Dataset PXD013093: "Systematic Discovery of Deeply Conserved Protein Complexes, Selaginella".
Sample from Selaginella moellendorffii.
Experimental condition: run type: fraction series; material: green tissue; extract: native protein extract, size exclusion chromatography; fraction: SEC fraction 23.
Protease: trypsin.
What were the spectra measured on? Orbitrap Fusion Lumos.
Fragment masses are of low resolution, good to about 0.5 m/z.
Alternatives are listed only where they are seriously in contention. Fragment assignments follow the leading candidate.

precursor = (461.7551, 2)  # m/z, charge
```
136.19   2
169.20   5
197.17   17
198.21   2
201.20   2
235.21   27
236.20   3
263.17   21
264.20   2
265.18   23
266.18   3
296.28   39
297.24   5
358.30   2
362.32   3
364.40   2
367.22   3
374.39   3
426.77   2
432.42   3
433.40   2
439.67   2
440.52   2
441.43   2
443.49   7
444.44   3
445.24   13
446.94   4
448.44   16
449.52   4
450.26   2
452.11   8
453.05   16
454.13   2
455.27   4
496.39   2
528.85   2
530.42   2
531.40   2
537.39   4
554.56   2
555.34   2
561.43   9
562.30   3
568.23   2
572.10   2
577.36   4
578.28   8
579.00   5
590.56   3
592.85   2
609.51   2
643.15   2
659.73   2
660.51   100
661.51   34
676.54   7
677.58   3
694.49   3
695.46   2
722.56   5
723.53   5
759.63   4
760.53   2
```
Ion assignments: y3 432.42, y4 561.43, y5 660.51, y6 759.63, b2 263.17, b3 362.32, b5 590.56, a2 235.21, precursor-18^2 453.05, y4 M+1 562.30, y5 M+1 661.51, y6 M+1 760.53
Top candidate: YVVEVWK
Match probability: 0.95
Other possibilities: nothing close
Modifications: none | Theoretical neutral mass: 921.4960 Da | Precursor neutral mass: 921.496 Da